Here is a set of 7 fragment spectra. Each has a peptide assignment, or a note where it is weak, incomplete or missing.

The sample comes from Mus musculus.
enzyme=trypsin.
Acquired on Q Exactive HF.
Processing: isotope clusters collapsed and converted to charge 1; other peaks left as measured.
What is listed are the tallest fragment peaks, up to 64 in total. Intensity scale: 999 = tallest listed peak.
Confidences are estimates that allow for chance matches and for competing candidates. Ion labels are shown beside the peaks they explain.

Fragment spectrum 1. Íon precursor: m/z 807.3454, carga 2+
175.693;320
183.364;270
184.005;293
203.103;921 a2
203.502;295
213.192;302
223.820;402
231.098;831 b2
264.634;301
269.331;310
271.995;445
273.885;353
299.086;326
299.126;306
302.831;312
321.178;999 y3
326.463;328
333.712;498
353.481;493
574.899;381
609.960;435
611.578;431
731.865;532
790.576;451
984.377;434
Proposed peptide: TEEATEGM[Oxidation]EEAVSSK
Assignment confidence: 60%
Observed mass: 1612.676 Da

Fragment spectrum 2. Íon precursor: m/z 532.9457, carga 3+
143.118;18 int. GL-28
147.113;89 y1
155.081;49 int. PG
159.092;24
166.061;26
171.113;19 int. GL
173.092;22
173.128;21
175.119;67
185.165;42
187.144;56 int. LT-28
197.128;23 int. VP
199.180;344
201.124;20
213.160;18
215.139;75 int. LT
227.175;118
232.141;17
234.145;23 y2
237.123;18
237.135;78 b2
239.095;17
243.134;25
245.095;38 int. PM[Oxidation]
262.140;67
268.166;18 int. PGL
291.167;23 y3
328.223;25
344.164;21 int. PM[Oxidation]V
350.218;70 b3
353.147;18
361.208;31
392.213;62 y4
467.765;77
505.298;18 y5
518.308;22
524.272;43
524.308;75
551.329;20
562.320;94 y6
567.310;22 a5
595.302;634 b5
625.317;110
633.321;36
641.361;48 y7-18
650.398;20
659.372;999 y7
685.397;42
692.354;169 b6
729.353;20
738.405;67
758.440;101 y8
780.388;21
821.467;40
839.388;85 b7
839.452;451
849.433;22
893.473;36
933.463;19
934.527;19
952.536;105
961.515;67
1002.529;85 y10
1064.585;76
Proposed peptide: VHLMNPM[Oxidation]VPGLTGSK
Assignment confidence: 99%
Explained intensity: 56% | Source protein: Tyrosine--tRNA ligase, cytoplasmic (Yars1, Q91WQ3) | Location: 208-222 | Organism: Mus musculus | Observed mass: 1595.815 Da | Order not fixed by the main ion series: V1-H2, M4-N5

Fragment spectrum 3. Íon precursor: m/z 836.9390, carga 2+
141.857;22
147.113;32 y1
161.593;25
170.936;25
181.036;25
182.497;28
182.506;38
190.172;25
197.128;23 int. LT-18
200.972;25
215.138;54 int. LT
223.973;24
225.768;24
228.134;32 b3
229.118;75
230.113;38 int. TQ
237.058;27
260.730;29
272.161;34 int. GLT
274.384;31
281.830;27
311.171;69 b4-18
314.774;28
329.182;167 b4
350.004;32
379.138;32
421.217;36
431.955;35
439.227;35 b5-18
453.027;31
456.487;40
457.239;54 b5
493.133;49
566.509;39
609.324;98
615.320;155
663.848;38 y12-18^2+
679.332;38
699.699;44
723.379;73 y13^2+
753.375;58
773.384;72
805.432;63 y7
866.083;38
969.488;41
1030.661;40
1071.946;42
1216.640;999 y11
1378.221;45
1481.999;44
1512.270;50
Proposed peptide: GGLTQPSINDSLEITK
Assignment confidence: 90%
Explained intensity: 53% | Source protein: Cell division cycle protein 27 homolog (Cdc27, A2A6Q5) | Location: 417-432 | Organism: Mus musculus | Observed mass: 1671.863 Da | Order not fixed by the main ion series: G1-L3, P6-N9, D10-T15

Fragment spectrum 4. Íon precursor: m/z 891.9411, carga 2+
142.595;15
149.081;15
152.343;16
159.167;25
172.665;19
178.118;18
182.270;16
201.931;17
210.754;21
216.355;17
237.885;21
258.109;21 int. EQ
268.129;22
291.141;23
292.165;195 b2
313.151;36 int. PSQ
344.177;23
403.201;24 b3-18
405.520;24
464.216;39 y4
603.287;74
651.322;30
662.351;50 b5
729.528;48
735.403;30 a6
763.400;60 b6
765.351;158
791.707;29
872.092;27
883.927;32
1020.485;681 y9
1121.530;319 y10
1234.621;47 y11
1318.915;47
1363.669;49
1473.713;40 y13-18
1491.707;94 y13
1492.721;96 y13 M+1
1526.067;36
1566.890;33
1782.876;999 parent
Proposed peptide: YKEQLTPSQLMGMEK
Assignment confidence: 90%
Explained intensity: 76% | Source protein: Transcription factor A, mitochondrial (Tfam, P40630) | Location: 116-130 | Organism: Mus musculus | Observed mass: 1781.868 Da | Order not fixed by the main ion series: Y1-K2, E3-Q4, P7-M11, G12-K15

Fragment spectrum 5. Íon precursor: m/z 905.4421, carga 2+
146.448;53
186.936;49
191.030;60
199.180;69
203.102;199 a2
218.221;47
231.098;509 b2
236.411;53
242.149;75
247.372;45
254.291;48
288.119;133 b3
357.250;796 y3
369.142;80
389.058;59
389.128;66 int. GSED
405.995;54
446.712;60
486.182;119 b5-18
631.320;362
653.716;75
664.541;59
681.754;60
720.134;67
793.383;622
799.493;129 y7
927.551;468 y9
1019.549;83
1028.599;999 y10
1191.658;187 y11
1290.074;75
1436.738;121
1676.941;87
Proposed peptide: TEGSEDYTGATVIEPLK
Assignment confidence: 90%
Explained intensity: 60% | Source protein: DNA polymerase delta catalytic subunit (Pold1, P52431) | Location: 573-589 | Organism: Mus musculus | Observed mass: 1808.870 Da | Order not fixed by the main ion series: T1-E2, S4-D6, G9-A10, T11-E14, P15-K17

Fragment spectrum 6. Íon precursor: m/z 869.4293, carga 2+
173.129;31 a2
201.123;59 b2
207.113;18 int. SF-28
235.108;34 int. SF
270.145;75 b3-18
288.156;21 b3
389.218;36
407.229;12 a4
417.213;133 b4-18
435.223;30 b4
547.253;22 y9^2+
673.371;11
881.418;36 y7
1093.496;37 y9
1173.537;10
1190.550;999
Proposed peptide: SISFIPPDGEFELMR
Assignment confidence: 90%
Explained intensity: 32% | Source protein: AP-2 complex subunit mu (Ap2m1, P84091) | Location: 262-276 | Organism: Mus musculus | Observed mass: 1736.844 Da | Order not fixed by the main ion series: S1-I2, I5-P6, P7-D8, G9-R15

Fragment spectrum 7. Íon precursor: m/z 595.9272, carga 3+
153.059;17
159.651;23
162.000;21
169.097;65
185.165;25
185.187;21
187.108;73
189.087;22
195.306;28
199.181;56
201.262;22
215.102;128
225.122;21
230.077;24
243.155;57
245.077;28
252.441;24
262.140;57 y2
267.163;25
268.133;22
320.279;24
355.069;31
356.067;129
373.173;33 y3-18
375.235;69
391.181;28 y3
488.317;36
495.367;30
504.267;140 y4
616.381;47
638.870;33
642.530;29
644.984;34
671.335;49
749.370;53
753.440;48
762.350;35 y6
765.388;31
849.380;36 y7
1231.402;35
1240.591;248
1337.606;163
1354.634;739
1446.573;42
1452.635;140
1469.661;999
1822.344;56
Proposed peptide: KTSFDENDSEELEDK
Assignment confidence: 90%
Explained intensity: 8% | Source protein: Eukaryotic translation initiation factor 5B (Eif5b, Q05D44) | Location: 106-120 | Organism: Mus musculus | Observed mass: 1784.760 Da | Order not fixed by the main ion series: K1-D8, D14-K15